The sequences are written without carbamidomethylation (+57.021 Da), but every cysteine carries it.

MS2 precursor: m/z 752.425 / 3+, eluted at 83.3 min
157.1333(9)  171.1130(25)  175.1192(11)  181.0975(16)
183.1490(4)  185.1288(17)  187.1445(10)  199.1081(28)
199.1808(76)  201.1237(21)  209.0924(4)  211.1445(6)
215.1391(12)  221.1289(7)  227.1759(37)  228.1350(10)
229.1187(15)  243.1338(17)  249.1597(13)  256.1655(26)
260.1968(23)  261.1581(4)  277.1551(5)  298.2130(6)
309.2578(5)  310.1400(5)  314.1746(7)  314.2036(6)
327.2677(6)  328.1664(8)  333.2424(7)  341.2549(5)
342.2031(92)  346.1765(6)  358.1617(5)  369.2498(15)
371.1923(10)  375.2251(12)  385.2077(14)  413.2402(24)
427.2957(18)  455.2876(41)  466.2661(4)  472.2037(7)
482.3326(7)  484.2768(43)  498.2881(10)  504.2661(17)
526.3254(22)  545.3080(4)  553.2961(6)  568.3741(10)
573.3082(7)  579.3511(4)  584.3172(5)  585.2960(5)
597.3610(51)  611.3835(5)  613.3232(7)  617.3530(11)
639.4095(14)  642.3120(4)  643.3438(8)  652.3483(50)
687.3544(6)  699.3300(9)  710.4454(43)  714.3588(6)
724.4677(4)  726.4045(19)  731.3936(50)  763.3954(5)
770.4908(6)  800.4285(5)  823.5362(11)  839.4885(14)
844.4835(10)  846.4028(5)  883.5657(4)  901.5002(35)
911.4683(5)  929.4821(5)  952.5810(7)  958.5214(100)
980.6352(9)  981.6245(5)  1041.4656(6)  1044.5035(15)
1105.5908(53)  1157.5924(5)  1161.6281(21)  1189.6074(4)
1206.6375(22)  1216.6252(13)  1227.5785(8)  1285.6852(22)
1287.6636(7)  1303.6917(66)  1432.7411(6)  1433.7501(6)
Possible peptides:
1. LIDIIAALEPTFGGINLEDIK (high, 99%)
Modified residues: none
Chemical formula: C104H171N23O32
Share of listed intensity explained: 72%
Source protein: NADP-dependent malic enzyme (GPY51_00960, A0A6L9JEY3)
Protein's organism: Photorhabdus laumondii
Neutral mass: 2254.253 Da
Stretches of unproven order: I20-K21
Explained peaks: 157.1333 = internal-IA-28, 171.1130 = internal-GI, 181.0975 = internal-PT-18, 185.1288 = internal-IA, 199.1081 = internal-PT, 199.1808 = a2, 201.1237 = internal-ID-28, 215.1391 = internal-LE-28, 227.1759 = b2, 228.1350 = internal-IN, 229.1187 = internal-ID, 243.1338 = internal-LE, 256.1655 = internal-IAA, 260.1968 = y2, 298.2130 = internal-IIA, 314.1746 = internal-ALE, 314.2036 = a3, 328.1664 = internal-PTF-18, 342.2031 = b3, 346.1765 = internal-PTF, 358.1617 = internal-LED, 369.2498 = internal-IIAA, 375.2251 = y3, 385.2077 = internal-AALE, 413.2402 = internal-DIIA, 427.2957 = a4, 455.2876 = b4, 472.2037 = internal-NLED, 504.2661 = y4, 553.2961 = y10^2+, 568.3741 = b5, 573.3082 = internal-PTFGGI, 617.3530 = y5, 639.4095 = b6, 643.3438 = y12-18^2+, 652.3483 = y12^2+, 710.4454 = b7, 731.3936 = y6, 823.5362 = b8, 844.4835 = y7, 901.5002 = y8, 952.5810 = b9, 958.5214 = y9, 1105.5908 = y10, 1189.6074 = y11-17, 1206.6375 = y11, 1285.6852 = y12-18, 1303.6917 = y12, 1432.7411 = y13, 1433.7501 = y13 M+1

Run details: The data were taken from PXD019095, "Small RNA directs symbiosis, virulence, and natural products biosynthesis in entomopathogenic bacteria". This one is from Photorhabdus laumondii. Proteins were subjected to digestion with trypsin. These spectra were measured on Q Exactive.